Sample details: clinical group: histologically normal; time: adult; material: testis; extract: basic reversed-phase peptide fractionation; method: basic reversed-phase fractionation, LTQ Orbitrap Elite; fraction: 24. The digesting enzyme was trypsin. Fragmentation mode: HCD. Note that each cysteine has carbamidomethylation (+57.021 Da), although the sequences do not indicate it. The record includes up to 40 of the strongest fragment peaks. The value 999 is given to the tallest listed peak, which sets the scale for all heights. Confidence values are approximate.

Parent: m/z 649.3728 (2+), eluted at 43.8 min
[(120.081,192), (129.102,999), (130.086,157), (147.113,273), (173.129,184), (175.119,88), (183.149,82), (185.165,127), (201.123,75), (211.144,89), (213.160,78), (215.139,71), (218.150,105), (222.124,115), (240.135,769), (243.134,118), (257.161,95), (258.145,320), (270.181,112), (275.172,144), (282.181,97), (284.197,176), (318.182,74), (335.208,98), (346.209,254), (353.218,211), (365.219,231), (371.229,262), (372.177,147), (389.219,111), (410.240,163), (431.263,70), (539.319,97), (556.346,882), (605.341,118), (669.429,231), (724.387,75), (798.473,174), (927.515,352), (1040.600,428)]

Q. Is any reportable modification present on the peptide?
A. No, none to report.

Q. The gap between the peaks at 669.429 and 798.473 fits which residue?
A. Difference 129.044, in line with glutamate (E) (residue mass 129.043).

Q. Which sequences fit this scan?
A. EKLEELPLAQK
Match probability: 0.99

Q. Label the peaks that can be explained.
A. 147.113: y1 | 275.172: y2 | 346.209: y3 | 556.346: y5 | 669.429: y6 | 798.473: y7 | 927.515: y8 | 1040.600: y9 | 258.145: b2 | 371.229: b3 | 129.102: y1-H2O | 130.086: y1-NH3 | 257.161: y2-H2O | 539.319: y5-NH3 | 240.135: b2-H2O | 353.218: b3-H2O | 724.387: b6-H2O | 183.149: internal-LP-CO | 211.144: internal-LP | 215.139: internal-LE-CO | 243.134: internal-LE | 282.181: internal-PLA | 372.177: internal-LEE | 410.240: internal-PLAQ

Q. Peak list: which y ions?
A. y1, y2, y3, y5, y6, y7, y8 and y9.

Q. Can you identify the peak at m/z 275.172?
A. The signal at m/z 275.172 corresponds to y2, namely the last 2 residues (QK), charge 1+.

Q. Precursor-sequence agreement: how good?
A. Calc. m/z 649.3717, error +1.6 ppm.